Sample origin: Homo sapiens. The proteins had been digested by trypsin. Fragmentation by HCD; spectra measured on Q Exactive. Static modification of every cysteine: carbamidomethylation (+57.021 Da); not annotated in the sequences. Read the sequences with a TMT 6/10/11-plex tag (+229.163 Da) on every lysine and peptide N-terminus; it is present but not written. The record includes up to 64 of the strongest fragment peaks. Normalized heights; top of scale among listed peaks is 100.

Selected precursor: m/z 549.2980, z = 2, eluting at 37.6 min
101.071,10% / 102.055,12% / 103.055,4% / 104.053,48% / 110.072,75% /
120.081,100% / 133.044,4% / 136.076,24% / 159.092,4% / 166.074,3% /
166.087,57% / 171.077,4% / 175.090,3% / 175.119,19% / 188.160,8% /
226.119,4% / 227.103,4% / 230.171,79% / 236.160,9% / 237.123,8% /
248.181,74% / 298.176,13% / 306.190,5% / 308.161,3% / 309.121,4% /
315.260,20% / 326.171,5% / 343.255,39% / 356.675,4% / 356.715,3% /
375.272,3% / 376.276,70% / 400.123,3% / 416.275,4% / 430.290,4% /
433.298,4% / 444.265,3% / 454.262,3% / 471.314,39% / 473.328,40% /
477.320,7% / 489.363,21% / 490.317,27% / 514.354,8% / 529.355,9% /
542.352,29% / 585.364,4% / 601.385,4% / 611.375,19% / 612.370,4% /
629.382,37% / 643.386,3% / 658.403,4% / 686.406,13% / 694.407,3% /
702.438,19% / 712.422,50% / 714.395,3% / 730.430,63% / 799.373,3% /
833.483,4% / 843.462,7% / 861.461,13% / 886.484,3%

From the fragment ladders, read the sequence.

Charge 2+ and m/z 549.2980 put the neutral mass of the precursor at 1096.581 Da.

b series, N-terminal residue first, counted from a proton (1.007):
b1 343.255: +342.248 = L/I with the terminal +229.16
b2 471.314: +128.059 = Q
b3 542.352: +71.038 = A
b4 629.382: +87.030 = S
b5 730.430: +101.048 = T
From the final b ion to the full peptide (MH+, water subtracted): 349.15 = maybe W + Y; order not shown

Partial sequence: LQAST<349.15>. Any L could be I.

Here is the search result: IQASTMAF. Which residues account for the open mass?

Gap 349.15 -> MAF (349.146)
Total: 1096.579 Da calculated, 1096.581 Da from the precursor.

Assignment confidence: very high
Fragment assignments:
* 101.071 = imm. Q
* 104.053 = imm. M
* 120.081 = imm. F
* 166.087 = y1
* 230.171 = tag ion
* 237.123 = y2
* 315.260 = a1
* 343.255 = b1
* 471.314 = b2
* 514.354 = a3
* 542.352 = b3
* 601.385 = a4
* 611.375 = b4-H2O
* 629.382 = b4
* 702.438 = a5
* 712.422 = b5-H2O
* 730.430 = b5
* 843.462 = b6-H2O